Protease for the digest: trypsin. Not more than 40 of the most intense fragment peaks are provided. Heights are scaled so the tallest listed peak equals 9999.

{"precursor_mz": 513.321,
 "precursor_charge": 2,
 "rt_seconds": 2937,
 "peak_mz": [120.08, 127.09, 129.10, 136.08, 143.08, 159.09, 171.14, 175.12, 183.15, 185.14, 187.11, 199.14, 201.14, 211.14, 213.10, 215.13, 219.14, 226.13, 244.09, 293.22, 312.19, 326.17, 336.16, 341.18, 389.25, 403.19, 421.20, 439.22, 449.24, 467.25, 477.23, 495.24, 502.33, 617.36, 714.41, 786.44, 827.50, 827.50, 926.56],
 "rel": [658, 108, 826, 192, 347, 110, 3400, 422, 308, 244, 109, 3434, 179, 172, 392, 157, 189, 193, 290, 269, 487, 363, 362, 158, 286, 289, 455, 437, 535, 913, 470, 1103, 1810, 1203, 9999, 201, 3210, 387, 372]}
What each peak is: 714.41 [y6+], 199.14 [b2+], 827.50 [y7+], 502.33 [y4+], 617.36 [y5+], 175.12 [y1+], 926.56 [y8+], 326.17 [internal LPD], 183.15 [internal LP-CO], 389.25 [y3+], 211.14 [internal LP]
Hits:
  VVLPDILTR [confident, 99%]
Formula: C47H84N12O13 | Theoretical neutral mass: 1024.6281 Da | Share of listed intensity explained: 62% | Precursor neutral mass: 1024.627 Da